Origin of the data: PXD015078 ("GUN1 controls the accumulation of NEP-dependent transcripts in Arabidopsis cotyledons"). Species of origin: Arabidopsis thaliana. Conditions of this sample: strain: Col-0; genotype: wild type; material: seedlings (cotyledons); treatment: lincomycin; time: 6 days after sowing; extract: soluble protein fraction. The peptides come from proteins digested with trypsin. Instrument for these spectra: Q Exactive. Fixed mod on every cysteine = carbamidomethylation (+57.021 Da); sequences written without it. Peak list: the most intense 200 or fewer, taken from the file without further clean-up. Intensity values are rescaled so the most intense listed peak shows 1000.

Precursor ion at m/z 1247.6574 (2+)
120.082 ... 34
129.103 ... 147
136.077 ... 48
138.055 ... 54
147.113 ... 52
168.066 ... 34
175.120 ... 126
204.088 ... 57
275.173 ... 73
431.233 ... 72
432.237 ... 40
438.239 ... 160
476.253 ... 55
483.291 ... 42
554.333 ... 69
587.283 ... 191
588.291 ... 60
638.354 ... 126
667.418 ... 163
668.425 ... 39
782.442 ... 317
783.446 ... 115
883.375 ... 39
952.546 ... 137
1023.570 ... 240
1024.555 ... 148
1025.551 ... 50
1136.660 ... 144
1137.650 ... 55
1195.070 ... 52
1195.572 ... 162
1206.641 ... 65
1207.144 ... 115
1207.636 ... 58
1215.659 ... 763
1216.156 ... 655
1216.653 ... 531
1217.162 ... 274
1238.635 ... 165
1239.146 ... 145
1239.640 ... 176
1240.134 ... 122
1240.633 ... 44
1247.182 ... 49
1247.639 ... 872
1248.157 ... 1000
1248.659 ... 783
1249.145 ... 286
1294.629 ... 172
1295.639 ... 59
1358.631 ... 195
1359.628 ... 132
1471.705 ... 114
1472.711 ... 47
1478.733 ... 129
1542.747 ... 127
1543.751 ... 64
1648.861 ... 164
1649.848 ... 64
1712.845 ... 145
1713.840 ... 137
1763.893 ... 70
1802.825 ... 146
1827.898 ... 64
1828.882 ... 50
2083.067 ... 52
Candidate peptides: {"KPSVAAIDGLALGGGLELAM[Oxidation]ACHAR": "90%"}
Elemental formula: C106H180N32O33S2 | Theoretical neutral mass: 2493.2832 Da | Mass error: +6.8 ppm | Share of listed intensity explained: 32% | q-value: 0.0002 | Measured neutral mass: 2493.300 Da
Peak identities: 782.442: b8, 1023.570: b11, 1358.631: y13, 1239.640: precursor-H2O++ iso2, 1294.629: y13-CH4SO, 1238.635: precursor-H2O++, 1648.861: y17-CH4SO, 667.418: b7, 1712.845: y17, 1239.146: precursor-H2O++ iso1, 1136.660: b12, 952.546: b10, 1713.840: y17 iso1, 1359.628: y13 iso1, 1542.747: y15, 175.120: y1, 1240.134: precursor-H2O++ iso3, 783.446: b8 iso1, 1471.705: y14, 1763.893: y18-CH4SO, 554.333: b6, 1543.751: y15 iso1, 1827.898: y18, 1295.639: y13-CH4SO iso1, 2083.067: y21, 1472.711: y14 iso1, 483.291: b5, 668.425: b7 iso1